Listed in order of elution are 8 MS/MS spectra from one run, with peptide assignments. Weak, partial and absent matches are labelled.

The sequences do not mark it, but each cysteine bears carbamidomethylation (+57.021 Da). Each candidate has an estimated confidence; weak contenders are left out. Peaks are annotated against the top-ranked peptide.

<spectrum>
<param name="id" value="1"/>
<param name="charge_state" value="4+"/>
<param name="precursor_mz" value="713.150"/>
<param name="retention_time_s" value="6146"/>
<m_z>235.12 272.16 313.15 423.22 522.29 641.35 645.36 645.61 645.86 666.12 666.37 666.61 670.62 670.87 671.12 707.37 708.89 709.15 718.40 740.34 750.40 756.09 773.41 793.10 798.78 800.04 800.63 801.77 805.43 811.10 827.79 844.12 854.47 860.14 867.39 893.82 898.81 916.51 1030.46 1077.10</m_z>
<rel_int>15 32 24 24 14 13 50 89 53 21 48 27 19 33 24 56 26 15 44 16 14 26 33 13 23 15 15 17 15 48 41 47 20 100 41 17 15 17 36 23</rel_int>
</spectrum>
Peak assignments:
- 750.40: y14^2
- 666.37: y18^3
- 1077.10: y20^2 +GV
- 718.40: y20^3
- 756.09: y21^3 +I
- 798.78: y22^3 +Q
- 827.79: y23^3 +S
- 860.14: y24^3 +P
- 645.36: y24^4
- 893.82: y25^3 +T
- 670.62: y25^4
- 272.16: b3 +GLT
- 708.89: p-17^4
- 313.15: PSQ internal
- 645.61: y24^4 13C
- 645.86: y24^4 13C2
- 670.87: y25^4 13C
- 671.12: y25^4 13C2
- 709.15: p-17^4 13C
ID: GLTPSQIGVILRDSHGVAQVRFVTGNK (90%)
Precursor neutral mass: 2848.571 Da

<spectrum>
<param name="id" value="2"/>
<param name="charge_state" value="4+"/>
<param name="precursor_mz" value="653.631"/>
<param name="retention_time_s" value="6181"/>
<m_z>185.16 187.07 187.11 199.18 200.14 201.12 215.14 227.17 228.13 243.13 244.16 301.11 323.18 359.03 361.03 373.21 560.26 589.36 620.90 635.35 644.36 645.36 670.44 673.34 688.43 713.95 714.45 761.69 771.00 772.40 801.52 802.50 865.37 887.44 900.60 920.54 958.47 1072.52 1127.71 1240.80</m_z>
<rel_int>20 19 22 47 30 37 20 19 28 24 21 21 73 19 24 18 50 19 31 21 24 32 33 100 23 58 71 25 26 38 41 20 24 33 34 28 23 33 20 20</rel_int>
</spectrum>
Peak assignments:
- 589.36: y5
- 688.43: y6 +V
- 801.52: y7 +I
- 900.60: y8 +V
- 1127.71: y10 +NL
- 1240.80: y11 +L
- 620.90: y11^2
- 670.44: y12^2 +V
- 713.95: y13^2 +S
- 920.54: y17^2
- 187.11: b2 +SV
- 560.26: b5 +RGC
- 673.34: b6 +I
- 772.40: b7 +V
- 887.44: b8 +D
- 958.47: b9 +A
- 1072.52: b10 +N
- 187.07: DA internal
- 200.14: NL-28 internal
- 201.12: LS internal
- 228.13: NL internal
- 301.11: DAN internal
- 714.45: y13^2 13C
ID: SVRGCIVDANLSVLNLVIVKKGEK (99%)
Precursor neutral mass: 2610.495 Da

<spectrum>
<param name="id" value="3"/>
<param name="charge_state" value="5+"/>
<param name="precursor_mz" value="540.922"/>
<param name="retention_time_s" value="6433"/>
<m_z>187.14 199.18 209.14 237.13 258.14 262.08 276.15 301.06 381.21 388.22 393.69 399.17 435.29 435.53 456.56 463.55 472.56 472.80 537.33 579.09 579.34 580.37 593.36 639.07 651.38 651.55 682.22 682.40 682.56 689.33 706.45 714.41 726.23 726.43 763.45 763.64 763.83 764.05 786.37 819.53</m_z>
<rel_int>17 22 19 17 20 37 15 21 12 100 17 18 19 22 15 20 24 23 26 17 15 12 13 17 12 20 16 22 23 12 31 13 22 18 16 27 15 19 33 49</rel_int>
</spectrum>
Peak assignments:
- 388.22: y4
- 689.33: y6 +WD
- 786.37: y7 +P
- 393.69: y7^2
- 237.13: b2 +HV
- 537.33: b10^2
- 639.07: b17^3
- 819.53: b15-17^2
- 209.14: a2
- 399.17: PWD internal
ID: HVLLRQGVLGIKVKIM[+15.9949]LPWDPSGK (60%)
Precursor neutral mass: 2699.574 Da

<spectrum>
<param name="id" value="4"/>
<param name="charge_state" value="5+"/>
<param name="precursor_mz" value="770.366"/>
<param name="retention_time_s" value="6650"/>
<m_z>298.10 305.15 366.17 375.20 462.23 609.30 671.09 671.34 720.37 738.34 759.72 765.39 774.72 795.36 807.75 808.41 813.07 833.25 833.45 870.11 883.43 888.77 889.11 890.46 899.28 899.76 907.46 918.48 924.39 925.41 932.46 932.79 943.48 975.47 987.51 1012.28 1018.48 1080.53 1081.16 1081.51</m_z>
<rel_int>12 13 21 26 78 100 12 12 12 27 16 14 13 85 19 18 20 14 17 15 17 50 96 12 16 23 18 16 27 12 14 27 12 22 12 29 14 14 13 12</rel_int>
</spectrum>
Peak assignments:
- 375.20: y3 +EAR
- 462.23: y4 +S
- 609.30: y5 +F
- 305.15: y5^2
- 738.34: y6 +E
- 795.36: y7 +G
- 924.39: y8 +E
- 366.17: b3 +LDH
- 918.48: b15^2
- 720.37: b17^3 +HW
- 774.72: b18^3 +Y
- 807.75: b19^3 +V
- 888.77: b22^3 +GEG
- 932.46: b23^3 +M
- 975.47: b24^3 +E
- 1018.48: b25^3 +E
- 889.11: b22^3 13C
- 932.79: b23^3 13C
ID: LDHKFDLMYAKRAFVHWYVGEGMEEGEFSEAR (90%)
Precursor neutral mass: 3846.794 Da

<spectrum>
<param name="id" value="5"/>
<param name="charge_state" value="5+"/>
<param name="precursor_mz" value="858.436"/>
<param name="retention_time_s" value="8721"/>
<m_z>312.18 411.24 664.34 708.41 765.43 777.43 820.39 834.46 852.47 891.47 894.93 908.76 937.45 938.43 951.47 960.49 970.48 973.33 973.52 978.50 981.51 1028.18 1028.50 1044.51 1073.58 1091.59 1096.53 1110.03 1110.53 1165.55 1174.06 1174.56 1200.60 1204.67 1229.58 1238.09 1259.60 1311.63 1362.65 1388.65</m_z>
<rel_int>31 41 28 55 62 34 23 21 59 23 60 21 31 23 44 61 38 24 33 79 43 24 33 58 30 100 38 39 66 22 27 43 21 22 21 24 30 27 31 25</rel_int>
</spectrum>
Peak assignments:
- 312.18: y2 +HR
- 411.24: y3 +V
- 708.41: y6 +PSI
- 765.43: y7 +G
- 852.47: y8 +S
- 981.51: y9 +E
- 1096.53: y10 +D
- 1259.60: y11 +Y
- 1388.65: y12 +E
- 664.34: b5
- 777.43: b6 +I
- 834.46: b7 +G
- 891.47: b8 +G
- 978.50: b9 +S
- 1091.59: b10 +I
- 1204.67: b11 +L
- 960.49: b9-18
- 1073.58: b10-18
ID: KYSVWIGGSILASLFTFQQMWISKQEYDESGPSIVHR (90%)
Precursor neutral mass: 4287.144 Da

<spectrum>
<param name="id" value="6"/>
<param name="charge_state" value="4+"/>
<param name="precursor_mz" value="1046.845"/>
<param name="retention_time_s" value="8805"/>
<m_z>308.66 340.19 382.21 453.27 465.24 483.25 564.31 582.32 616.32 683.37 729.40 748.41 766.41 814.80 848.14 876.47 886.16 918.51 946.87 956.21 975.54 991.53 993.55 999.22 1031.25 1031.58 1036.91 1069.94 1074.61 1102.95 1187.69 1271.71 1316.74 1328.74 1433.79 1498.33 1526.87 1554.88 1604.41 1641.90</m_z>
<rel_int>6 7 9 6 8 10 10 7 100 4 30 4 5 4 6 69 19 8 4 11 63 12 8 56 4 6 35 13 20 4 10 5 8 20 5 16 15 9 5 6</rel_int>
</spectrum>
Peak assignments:
- 616.32: y5
- 308.66: y5^2
- 729.40: y6 +L
- 876.47: y7 +F
- 975.54: y8 +V
- 1074.61: y9 +V
- 1187.69: y10 +L
- 1316.74: y11 +E
- 1526.87: y13 +PI
- 1641.90: y14 +D
- 340.19: PIE internal
- 453.27: PIEL internal
ID: AGVNTVTTLVENK[+42.0106]KAQLVVIAHDVDPIELVVFLPALCR (25%); else AGVNTVTTLVENKK[+42.0106]AQLVVIAHDVDPIELVVFLPALCR (25%); else [+42.0106]-AGVNTVTTLVENKKAQLVVIAHDVDPIELVVFLPALCR (5%)
Precursor neutral mass: 4183.351 Da

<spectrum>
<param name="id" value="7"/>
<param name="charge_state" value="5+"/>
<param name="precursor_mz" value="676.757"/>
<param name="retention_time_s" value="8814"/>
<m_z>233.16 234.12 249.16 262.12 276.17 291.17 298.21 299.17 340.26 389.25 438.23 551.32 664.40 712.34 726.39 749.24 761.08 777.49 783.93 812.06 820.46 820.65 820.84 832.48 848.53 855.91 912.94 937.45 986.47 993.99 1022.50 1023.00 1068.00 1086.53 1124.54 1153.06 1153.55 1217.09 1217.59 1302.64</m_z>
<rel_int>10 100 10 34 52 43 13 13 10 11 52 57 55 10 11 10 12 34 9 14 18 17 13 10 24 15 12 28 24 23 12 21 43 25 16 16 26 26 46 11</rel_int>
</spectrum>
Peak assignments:
- 291.17: y3 +KSG
- 438.23: y4 +F
- 551.32: y5 +L
- 664.40: y6 +L
- 777.49: y7 +I
- 848.53: y8 +A
- 262.12: b2 +NF
- 912.94: b15^2
- 986.47: b16^2 +F
- 1068.00: b17^2 +Y
- 712.34: b17^3
- 1124.54: b18^2 +L
- 1153.06: b19^2 +G
- 1217.09: b20^2 +Q
- 234.12: a2
- 276.17: FK internal
- 298.21: AIL internal
- 299.17: LGQ internal
- 340.26: ILL internal
- 389.25: LFK internal
- 1153.55: b19^2 13C
- 1217.59: b20^2 13C
ID: NFGSYVTHETKHFIYFYLGQVAILLFKSG (90%)
Precursor neutral mass: 3378.749 Da

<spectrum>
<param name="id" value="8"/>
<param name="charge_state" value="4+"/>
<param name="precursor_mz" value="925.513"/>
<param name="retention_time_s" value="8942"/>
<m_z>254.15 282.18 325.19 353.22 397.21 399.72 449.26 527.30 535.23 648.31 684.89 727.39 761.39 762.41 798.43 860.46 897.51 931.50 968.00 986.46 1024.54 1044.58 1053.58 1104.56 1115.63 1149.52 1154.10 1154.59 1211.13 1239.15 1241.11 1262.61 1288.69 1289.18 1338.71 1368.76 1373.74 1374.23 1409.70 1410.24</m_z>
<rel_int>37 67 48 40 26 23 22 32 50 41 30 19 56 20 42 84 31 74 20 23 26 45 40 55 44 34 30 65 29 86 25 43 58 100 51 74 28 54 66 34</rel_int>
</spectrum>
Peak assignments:
- 397.21: y3 +SYK
- 968.00: y16^2
- 1024.54: y17^2 +L
- 1104.56: y18^2 +C
- 1154.10: y19^2 +V
- 1239.15: y21^2 +GL
- 1288.69: y22^2 +V
- 1373.74: y24^2 +AV
- 1374.23: y24^2 13C
ID: IIPAIATTTAAVVGLVCLELYKVVQGHQQLDSYK (60%)
Precursor neutral mass: 3698.023 Da

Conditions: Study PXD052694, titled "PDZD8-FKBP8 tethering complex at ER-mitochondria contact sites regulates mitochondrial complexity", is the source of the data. Species sampled: Mus musculus. Proximity labeling with TurboID knocked into the endogenous Pdzd8 locus of mouse Neuro2a cells was used to identify proteins near PDZD8 at ER-mitochondria contact sites. Cells were labeled with biotin and biotinylated peptides were enriched and identified by LC-MS/MS. Sample conditions: strain: Neuro2a; material: cells; genotype: Pdzd8-V5-TurboID knock-in; treatment: biotin; dose: 50 µM; time: 30 min; medium: DMEM complete; extract: streptavidin-enriched biotinylated peptides. enzyme=trypsin. The data come from Q Exactive.